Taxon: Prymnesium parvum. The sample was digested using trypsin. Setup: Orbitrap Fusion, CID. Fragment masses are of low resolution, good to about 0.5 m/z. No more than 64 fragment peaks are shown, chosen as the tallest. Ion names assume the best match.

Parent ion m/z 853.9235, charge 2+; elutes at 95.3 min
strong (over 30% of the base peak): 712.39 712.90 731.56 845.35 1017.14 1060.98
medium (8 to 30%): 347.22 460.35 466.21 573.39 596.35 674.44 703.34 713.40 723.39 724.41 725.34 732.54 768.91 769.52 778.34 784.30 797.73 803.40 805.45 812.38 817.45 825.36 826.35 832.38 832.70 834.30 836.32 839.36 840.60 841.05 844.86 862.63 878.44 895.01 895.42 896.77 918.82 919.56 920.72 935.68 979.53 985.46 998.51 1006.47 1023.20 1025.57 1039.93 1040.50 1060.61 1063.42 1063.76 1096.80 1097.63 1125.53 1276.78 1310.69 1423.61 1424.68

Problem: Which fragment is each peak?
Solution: 466.21 -> y4 | 724.41 -> y6 | 825.36 -> y7 | 1025.57 -> y9 | 1423.61 -> y13 | 712.39 -> y13++ | 768.91 -> y14++ | 845.35 -> prec-H2O++ | 1424.68 -> y13 M+1

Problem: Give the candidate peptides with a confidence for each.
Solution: LGLPDGESLTEEATFK
Est. probability: 0.99